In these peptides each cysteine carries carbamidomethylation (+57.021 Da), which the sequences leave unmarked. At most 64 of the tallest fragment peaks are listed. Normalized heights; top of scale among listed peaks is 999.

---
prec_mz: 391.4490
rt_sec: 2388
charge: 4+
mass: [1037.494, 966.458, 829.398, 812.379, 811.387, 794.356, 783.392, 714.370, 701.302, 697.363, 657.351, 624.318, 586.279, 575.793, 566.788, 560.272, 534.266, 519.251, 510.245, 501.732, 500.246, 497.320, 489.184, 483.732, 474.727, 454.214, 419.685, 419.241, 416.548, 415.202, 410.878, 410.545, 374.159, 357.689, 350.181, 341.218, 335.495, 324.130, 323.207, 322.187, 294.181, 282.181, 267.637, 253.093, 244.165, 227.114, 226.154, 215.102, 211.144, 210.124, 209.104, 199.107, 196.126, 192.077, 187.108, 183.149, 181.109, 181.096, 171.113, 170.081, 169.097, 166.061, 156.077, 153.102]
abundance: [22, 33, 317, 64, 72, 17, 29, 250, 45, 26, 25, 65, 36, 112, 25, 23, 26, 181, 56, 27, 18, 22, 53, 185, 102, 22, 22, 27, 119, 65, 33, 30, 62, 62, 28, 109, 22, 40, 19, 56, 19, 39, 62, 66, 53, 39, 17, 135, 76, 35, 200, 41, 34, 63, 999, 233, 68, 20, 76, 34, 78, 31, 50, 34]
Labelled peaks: 244.17 (y2), 341.22 (y3), 171.11 (y3++), 497.32 (y4), 657.35 (y5), 714.37 (y6), 357.69 (y6++), 829.40 (y7), 415.20 (y7++), 966.46 (y8), 483.73 (y8++), 1037.49 (y9), 519.25 (y9++), 575.79 (y10++), 624.32 (y11++), 416.55 (y11+++), 215.10 (b2), 226.15 (y2-H2O), 323.21 (y3-H2O), 812.38 (y7-NH3), 187.11 (a2), 181.10 (TP-H2O internal), 181.11 (AH-CO internal), 183.15 (PI-CO internal), 199.11 (TP internal), 209.10 (AH internal), 211.14 (PI internal), 253.09 (HN[+0.9840] internal), 282.18 (PIA internal), 322.19 (IAH internal), 324.13 (AHN[+0.9840] internal), 374.16 (GCR internal), 419.24 (PIAH internal), 489.18 (N[+0.9840]GCR internal), 534.27 (PIAHN[+0.9840] internal)
Assignment: DVTPIAHN[+0.9840]GCRPPK (0.99)
Mods: deamidation on N8 | Calculated mass: 1561.7671 Da | Precursor mass error: -0.1 ppm | Share of listed intensity explained: 78% | Bond coverage: 11 of 13 | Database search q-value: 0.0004 | Protein's organism: Ruegeria pomeroyi | Precursor neutral mass: 1561.767 Da | Order taken from the database: D1-V2, P13-K14

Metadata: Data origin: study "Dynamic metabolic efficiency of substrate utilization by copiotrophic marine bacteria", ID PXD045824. Species in the dataset: Alteromonas macleodii and Ruegeria pomeroyi DSS-3. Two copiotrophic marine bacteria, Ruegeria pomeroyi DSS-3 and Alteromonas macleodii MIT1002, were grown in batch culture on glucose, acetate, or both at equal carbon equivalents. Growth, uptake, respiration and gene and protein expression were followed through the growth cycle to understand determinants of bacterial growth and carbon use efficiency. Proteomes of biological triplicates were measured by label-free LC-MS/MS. Recorded for this sample: strain: DSS-3; material: cells; medium: glucose + acetate. Protein digestion was performed with trypsin. Spectra were acquired on Orbitrap Fusion.